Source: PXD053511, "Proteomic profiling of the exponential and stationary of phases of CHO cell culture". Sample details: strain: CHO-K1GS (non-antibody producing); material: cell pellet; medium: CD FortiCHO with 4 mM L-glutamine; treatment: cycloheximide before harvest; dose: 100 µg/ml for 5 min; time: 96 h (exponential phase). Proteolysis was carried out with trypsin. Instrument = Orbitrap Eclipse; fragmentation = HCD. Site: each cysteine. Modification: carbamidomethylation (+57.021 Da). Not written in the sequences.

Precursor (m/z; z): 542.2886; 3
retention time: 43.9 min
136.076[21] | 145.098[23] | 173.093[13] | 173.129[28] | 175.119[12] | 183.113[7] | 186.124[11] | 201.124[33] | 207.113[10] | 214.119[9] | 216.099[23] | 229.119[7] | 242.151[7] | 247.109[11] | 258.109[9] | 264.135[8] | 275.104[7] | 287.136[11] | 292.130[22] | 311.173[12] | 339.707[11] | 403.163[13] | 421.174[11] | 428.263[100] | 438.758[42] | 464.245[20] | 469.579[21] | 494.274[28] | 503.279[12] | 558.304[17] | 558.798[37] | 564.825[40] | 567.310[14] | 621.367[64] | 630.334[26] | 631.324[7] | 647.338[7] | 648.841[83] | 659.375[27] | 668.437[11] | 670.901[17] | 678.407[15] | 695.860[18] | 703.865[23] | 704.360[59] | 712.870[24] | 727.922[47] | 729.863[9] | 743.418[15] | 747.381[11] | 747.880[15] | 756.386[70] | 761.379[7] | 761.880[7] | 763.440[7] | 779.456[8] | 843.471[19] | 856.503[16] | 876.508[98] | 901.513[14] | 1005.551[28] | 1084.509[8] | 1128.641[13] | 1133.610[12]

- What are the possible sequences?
  1) LSQYQEPTHLPGVR (very strong)

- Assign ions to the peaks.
  136.076 (Imm-Y) | 173.129 (a2) | 175.119 (y1) | 183.113 (b2-H2O) | 201.124 (b2) | 216.099 (internal-SQ) | 258.109 (internal-QE) | 264.135 (internal-QY-CO) | 292.130 (internal-QY) | 311.173 (b3-H2O) | 339.707 (y6(2+)) | 403.163 (internal-YQE-H2O) | 421.174 (internal-YQE) | 428.263 (y4) | 438.758 (y8(2+)) | 494.274 (y9-H2O(2+)) | 503.279 (y9(2+)) | 558.304 (y10-H2O(2+)) | 558.798 (y10-NH3(2+)) | 567.310 (y10(2+)) | 648.841 (y11(2+)) | 678.407 (y6) | 703.865 (y12-H2O(2+)) | 704.360 (y12-NH3(2+)) | 712.870 (y12(2+)) | 747.381 (y13-H2O(2+)) | 747.880 (y13-NH3(2+)) | 756.386 (y13(2+)) | 779.456 (y7) | 876.508 (y8) | 1005.551 (y9) | 1084.509 (b9) | 1133.610 (y10)
Probable co-eluting peptide: TANVLGAVNKPLSSAGK, charge 3, m/z 542.98; its peaks: 173.093 (b2) | 287.136 (b3) | 659.375 (y7) | 901.513 (y9) | 1128.641 (y12)